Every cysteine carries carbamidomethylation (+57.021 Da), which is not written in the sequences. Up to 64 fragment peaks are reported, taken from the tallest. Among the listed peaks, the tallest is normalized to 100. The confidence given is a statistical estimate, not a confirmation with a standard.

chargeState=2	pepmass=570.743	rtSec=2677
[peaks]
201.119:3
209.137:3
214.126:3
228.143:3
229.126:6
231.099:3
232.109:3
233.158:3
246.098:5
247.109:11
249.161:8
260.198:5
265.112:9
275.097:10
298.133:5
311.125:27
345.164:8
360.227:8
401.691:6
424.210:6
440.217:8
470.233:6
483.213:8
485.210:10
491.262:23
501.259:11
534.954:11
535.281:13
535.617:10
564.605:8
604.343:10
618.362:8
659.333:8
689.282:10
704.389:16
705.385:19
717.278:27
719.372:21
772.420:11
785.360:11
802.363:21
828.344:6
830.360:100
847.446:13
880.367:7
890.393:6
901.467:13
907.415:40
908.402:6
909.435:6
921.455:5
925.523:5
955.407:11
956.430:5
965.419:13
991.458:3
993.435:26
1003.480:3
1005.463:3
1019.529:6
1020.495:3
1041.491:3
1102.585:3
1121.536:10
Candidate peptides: {"SCQHGFLYE": "85%"}
Chemical formula: C50H69N13O16S; Intensity explained: 28%; Backbone bonds with an ion: 3 of 8; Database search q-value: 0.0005; Protein match: Nucleoside diphosphate kinase (GSONMT00073564001, A0A060WE68); Residues: 144-152; Stretches of unproven order: S1-F6
Assigned peaks: 311.125 [y2]; 424.210 [y3]; 717.278 [b6]; 830.360 [b7]; 993.435 [b8]; 689.282 [a6]

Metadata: The biological material was derived from Oncorhynchus mykiss. Sample conditions: material: posterior intestinal mucosa; treatment: mock exposure (sterile tryptic soya broth); time: 3 days post exposure; extract: FASP tryptic digest. Protease for the digest: trypsin. Acquired on TripleTOF 5600.